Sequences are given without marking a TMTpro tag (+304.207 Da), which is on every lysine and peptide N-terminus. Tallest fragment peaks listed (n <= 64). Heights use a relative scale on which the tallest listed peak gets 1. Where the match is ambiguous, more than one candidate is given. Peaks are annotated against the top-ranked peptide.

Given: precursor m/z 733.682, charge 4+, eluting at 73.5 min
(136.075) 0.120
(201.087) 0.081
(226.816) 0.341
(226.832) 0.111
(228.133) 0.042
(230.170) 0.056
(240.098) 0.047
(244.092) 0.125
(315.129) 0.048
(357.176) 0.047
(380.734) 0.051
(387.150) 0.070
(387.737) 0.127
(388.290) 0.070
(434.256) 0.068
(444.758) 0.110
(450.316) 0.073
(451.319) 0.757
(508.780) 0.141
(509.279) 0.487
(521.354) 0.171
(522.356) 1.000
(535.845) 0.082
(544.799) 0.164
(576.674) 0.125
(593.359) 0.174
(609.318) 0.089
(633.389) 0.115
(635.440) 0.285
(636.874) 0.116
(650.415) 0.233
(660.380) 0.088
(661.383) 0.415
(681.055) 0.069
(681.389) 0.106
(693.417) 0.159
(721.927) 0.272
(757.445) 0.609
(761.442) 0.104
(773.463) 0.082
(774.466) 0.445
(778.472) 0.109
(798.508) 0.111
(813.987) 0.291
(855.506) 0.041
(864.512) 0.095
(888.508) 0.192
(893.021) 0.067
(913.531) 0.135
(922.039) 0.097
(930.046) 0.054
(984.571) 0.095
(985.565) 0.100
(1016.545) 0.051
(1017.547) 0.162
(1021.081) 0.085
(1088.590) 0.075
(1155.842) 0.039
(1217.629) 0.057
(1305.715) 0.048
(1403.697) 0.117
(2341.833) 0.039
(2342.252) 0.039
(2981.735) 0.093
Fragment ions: immonium Y (136.075); y1 (451.319); y2 (522.356); b4^2 (535.845); b5^2 (593.359); y3-NH3 (633.389); b6^2 (636.874); y3 (650.415); b7^2 (693.417); b8^2 (721.927); b9^2 (757.445); y4-NH3 (761.442); y4 (778.472); b10^2 (813.987); b11-H2O^2 (855.506); b11^2 (864.512); b12^2 (893.021); b14^2 (985.565); b15^2 (1021.081)
Rank 1: KGYIN[Deamidated]SLGALTGGQALQQAK
How sure: 99%
PTMs: deamidation on N5
Formula: C112[13C]21H222N28[15N]6O38
Theoretical neutral mass: 2930.7011 Da
Intensity explained: 45%
Bond coverage: 15 of 19
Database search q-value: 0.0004
Stretches of unproven order: K1-I4, G13-Q14

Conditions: The protease here was trypsin. Instrument for these spectra: Orbitrap Fusion Lumos.